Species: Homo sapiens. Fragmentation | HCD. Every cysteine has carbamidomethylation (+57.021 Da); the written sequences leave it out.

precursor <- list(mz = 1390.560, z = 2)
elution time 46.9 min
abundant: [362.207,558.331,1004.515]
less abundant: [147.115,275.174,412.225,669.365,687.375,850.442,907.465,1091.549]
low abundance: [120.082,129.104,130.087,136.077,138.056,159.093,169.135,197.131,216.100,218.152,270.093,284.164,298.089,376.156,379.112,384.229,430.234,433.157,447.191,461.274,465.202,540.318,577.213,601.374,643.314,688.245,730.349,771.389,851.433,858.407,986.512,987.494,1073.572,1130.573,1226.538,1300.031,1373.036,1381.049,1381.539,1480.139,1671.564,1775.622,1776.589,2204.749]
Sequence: (ac)-DCWNTEGSYDCVCSPGYEPVSGAK
Posterior probability: 0.90
Could also be: none
Modifications: acetylation on the N-terminus; Explained intensity: 86%; Stretches of unproven order: D1-C13
Assignments:
ion	m/z
y1-18	129.104
y1-17	130.087
immonium Y	136.077
y1	147.115
immonium W	159.093
PV-28 internal	169.135
PV internal	197.131
NT internal	216.100
y2	218.152
y3	275.174
PVS internal	284.164
y4	362.207
PVSGA internal	412.225
PGYE internal	447.191
y5	461.274
y6-18	540.318
y6	558.331
PGYEPV internal	643.314
y7-18	669.365
y7	687.375
y8	850.442
y9	907.465
y10-18	986.512
y10-17	987.494
y10	1004.515
y11	1091.549
b13-18	1671.564